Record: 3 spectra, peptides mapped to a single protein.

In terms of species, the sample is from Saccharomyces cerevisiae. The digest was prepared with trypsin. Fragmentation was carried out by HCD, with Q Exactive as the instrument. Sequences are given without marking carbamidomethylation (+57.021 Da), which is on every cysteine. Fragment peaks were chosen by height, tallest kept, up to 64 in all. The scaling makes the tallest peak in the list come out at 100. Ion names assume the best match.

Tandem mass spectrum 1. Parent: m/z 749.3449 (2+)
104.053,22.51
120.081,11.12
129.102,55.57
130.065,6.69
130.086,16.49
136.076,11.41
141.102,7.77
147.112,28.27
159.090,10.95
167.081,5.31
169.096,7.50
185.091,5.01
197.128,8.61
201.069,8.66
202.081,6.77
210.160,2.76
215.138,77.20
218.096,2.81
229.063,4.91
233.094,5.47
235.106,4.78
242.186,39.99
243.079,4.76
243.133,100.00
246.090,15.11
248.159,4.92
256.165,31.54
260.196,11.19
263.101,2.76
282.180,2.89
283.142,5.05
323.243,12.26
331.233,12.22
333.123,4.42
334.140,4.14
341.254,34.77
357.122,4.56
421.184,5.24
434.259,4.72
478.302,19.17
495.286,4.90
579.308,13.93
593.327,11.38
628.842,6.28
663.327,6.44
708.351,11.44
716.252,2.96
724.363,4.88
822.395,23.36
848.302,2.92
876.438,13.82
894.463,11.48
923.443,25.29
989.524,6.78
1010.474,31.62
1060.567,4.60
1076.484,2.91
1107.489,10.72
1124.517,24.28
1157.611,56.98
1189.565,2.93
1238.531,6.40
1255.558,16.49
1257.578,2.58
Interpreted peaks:
y1	147.112
y2	260.196
y3	331.233
y4	478.302
y5	593.327
y6	708.351
y7	822.395
y8	923.443
y9	1010.474
y10	1124.517
y11	1255.558
b2	243.133
y1-H2O	129.102
y1-NH3	130.086
y2-H2O	242.186
y10-NH3	1107.489
y11-NH3	1238.531
a2	215.138
int. NS	202.081
int. MN-CO	218.096
int. DF-CO	235.106
int. MN	246.090
int. DF	263.101
int. MNS	333.123
int. DFA	334.140
Imm-M	104.053
Imm-F	120.081
Top hit: LEMNSTNDDFAIK
Match probability: 0.99

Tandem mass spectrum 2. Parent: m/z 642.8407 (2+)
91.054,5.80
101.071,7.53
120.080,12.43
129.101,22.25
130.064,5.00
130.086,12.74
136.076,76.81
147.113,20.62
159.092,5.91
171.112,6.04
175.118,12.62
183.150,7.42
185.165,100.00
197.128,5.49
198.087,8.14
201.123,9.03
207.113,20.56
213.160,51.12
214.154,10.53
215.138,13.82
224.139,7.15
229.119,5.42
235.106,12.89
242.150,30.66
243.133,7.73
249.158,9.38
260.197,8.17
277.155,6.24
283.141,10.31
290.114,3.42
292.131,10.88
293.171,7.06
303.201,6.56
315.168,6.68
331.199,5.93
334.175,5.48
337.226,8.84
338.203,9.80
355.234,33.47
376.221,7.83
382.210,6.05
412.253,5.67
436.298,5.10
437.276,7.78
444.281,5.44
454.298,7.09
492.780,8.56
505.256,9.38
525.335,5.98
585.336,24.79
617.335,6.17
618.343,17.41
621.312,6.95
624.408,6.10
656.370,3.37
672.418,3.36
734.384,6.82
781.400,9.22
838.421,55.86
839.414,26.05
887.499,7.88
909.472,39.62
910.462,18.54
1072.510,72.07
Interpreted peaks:
y1	175.118
y4	505.256
y5	618.343
y6	781.400
y7	838.421
y8	909.472
y9	1072.510
b2	213.160
b3	376.221
a2	185.165
int. YA-CO	207.113
int. LQ-CO	214.154
int. YA	235.106
int. LQ	242.150
int. IY-CO	249.158
int. IY	277.155
int. GYL	334.175
Imm-Q	101.071
Imm-Y	136.076
Top hit: VIYAGYLQMAR
Match probability: 0.99

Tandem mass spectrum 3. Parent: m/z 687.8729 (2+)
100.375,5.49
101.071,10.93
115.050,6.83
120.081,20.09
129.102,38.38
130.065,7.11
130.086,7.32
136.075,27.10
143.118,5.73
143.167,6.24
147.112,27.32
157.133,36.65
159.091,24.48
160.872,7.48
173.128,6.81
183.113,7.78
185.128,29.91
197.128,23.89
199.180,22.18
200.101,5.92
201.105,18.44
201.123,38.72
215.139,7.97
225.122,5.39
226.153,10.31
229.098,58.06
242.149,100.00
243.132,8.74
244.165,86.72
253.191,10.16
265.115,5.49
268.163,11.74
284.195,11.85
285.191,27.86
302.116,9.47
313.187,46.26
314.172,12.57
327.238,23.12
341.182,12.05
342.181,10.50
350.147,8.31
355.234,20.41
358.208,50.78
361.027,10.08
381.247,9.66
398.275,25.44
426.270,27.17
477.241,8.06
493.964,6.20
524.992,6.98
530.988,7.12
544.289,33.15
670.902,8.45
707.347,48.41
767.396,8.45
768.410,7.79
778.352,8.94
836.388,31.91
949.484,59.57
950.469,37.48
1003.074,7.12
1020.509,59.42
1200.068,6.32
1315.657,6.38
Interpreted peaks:
y1	147.112
y2	244.165
y3	358.208
y4	544.289
y5	707.347
y6	836.388
y7	949.484
y8	1020.509
b3	242.149
b4	355.234
b5	426.270
y1-H2O	129.102
y1-NH3	130.086
y2-H2O	226.153
y3-NH3	341.182
a2	101.071
a4	327.238
a5	398.275
int. LA-CO	157.133
int. LA	185.128
int. LE-CO	215.139
int. LE-H2O	225.122
int. LE	243.132
int. GLL	284.195
int. ALE	314.172
int. YW	350.147
Imm-Y	136.075
Imm-W	159.091
Top hit: AGLLALEYWNPK
Match probability: 0.99

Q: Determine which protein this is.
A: Probable dipeptidyl peptidase 3 (YOL057W, Q08225).

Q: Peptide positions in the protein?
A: VIYAGYLQMAR (548-558), AGLLALEYWNPK (559-570), LEMNSTNDDFAIK (601-613).

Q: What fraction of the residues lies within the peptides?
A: Covered residues: 36/711 (5%).